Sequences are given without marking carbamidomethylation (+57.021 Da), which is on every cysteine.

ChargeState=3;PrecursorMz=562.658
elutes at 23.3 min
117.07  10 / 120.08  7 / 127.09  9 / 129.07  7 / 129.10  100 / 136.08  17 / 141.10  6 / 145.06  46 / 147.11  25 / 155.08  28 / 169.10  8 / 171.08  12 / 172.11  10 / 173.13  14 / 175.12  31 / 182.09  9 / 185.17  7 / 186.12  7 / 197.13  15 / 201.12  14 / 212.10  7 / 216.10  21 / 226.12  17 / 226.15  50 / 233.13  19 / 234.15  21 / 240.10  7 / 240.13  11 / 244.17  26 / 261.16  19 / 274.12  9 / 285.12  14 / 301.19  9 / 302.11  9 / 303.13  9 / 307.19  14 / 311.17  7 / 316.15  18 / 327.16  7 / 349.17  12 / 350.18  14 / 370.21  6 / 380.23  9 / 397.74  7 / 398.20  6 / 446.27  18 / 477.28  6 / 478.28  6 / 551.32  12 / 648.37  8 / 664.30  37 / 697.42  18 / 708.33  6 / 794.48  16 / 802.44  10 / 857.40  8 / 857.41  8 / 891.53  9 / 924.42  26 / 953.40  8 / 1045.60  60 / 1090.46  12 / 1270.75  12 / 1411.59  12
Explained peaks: y1 +K at 147.11; y2 +P at 244.17; y6 at 697.42; y7 +P at 794.48; y7^2 at 397.74; y8 +P at 891.53; y8^2 at 446.27; y10 +PG at 1045.60; y12 +PK at 1270.75; b2 +SG at 145.06; b3 +A at 216.10; b4 +S at 303.13; y1-H2O at 129.10; y2-H2O at 226.15; b4-H2O at 285.12; b5-H2O at 398.20; a2 at 117.07; PKPG internal at 380.23; PKPGP internal at 477.28; PPVEK internal at 551.32; PPPVEK internal at 648.37
Proposed sequence: SGASLPKPGPPPVEKPK, probability 99%
PTMs: none
Molecular formula: C77H128N20O22
Bonds covered: 10 of 16
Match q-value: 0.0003
Protein's organism: Canis lupus
Stretches of unproven order: S1-G2, P6-K7, P8-G9, P12-K15

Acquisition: The sample comes from Canis lupus familiaris. The study asks how in vitro aging (serial passaging) of canine adipose-derived mesenchymal stem cells changes their gene expression and secretome. Conditioned serum-free medium was collected from cells of six donors at passages 3 and 6 and analysed by LC-MS/MS proteomics. Conditions of this sample: strain: adipose-derived mesenchymal stem cells; material: secretome (conditioned culture medium); health: healthy donor; medium: serum-free DMEM low glucose, 48 h; extract: TCA/deoxycholate protein precipitation, trypsin digest. The digest was prepared with trypsin. Note that the instrument was Q Exactive Plus.